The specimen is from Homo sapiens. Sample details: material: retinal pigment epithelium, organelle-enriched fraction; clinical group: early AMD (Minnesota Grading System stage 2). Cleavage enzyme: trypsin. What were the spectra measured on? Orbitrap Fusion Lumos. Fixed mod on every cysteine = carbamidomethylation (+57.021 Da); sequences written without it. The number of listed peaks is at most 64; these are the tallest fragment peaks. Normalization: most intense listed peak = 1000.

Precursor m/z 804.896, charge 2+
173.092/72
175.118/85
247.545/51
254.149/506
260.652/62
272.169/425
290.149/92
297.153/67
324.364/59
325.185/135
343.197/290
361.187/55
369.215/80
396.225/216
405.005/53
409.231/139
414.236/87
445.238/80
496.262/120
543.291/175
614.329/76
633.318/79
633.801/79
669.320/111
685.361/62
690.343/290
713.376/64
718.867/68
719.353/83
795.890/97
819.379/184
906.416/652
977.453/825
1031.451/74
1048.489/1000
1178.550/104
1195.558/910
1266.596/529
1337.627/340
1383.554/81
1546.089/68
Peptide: ATVAAFAASEGHSHPR
Est. probability: 99%
PTMs: none
Intensity explained: 88%
Peak identities:
b2: 173.09
y1: 175.12
b3-H2O: 254.15
y2: 272.17
int AAF: 290.15
b4-H2O: 325.19
b4: 343.20
int AAFA: 361.19
b5-H2O: 396.23
y3: 409.23
b5: 414.24
y4: 496.26
b6-H2O: 543.29
b7-H2O: 614.33
y5: 633.32
y12^2: 633.80
b14^2: 669.32
b8-H2O: 685.36
y6: 690.34
prec-H2O^2: 795.89
y7: 819.38
y8: 906.42
y9: 977.45
y10: 1048.49
y11: 1195.56
y12: 1266.60
b14: 1337.63